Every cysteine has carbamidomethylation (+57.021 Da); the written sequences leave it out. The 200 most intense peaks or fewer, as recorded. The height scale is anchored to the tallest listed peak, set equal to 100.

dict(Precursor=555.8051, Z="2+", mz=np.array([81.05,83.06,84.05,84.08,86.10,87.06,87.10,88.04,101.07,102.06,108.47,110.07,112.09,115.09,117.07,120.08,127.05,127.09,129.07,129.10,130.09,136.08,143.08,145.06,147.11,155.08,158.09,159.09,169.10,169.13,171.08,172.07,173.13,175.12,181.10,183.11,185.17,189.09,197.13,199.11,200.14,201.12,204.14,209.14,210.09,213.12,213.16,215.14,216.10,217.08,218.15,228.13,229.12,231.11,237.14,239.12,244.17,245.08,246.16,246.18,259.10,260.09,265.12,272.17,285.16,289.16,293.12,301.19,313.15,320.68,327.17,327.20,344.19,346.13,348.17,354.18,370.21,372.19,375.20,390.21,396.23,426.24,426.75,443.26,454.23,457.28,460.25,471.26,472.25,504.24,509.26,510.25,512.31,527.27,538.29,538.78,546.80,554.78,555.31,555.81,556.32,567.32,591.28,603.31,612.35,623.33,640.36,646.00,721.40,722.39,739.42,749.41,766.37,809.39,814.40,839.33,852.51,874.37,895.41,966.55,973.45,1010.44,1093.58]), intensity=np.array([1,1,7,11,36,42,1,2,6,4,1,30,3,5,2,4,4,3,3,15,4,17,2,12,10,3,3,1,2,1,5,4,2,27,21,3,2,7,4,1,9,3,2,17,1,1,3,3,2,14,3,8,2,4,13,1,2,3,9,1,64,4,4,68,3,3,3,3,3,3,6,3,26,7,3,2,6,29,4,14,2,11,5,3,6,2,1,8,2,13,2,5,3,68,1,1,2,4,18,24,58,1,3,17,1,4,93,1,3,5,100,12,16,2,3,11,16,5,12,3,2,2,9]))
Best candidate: SGNIVLHTNR 99%
Molecular formula: C46H79N17O15 | Monoisotopic mass: 1109.5942 Da | Precursor error: +1.3 ppm | Explained intensity: 57% | Bond coverage: 8 of 9 | Measured neutral mass: 1109.596 Da | Peptide ends: one end was not made by the enzyme
Peak annotations: 175.12 y1 | 289.16 y2 | 390.21 y3 | 527.27 y4 | 640.36 y5 | 320.68 y5++ | 739.42 y6 | 370.21 y6++ | 852.51 y7 | 426.75 y7++ | 966.55 y8 | 145.06 b2 | 259.10 b3 | 372.19 b4 | 471.26 b5 | 721.40 b7 | 158.09 y1-NH3 | 509.26 y4-H2O | 510.25 y4-NH3 | 623.33 y5-NH3 | 722.39 y6-NH3 | 127.05 b2-H2O | 354.18 b4-H2O | 454.23 b5-NH3 | 567.32 b6-NH3 | 117.07 a2 | 231.11 a3 | 344.19 a4 | 443.26 a5 | 546.80 p-H2O++ | 555.81 p++ | 172.07 int GN | 185.17 int IV-CO | 200.14 int NI-CO | 213.16 int IV | 216.10 int TN | 228.13 int NI | 239.12 int HT | 285.16 int GNI | 327.20 int NIV | 86.10 imm L/I | 87.06 imm N | 110.07 imm H | 112.09 imm R-NH3 | 87.10 imm L/I isotope

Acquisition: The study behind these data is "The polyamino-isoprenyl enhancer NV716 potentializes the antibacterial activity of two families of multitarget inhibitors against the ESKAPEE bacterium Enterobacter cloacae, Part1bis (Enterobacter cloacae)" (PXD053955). Sample species: Enterobacter cloacae. Conditions of this sample: strain: ATCC 23355; material: cell lysate; extract: streptavidin enrichment of click-labelled proteins. Cleavage enzyme: trypsin. MS used: Q Exactive Plus. These are deconvoluted peaks, so an ion of higher charge, the precursor included, can appear at its 1+ m/z.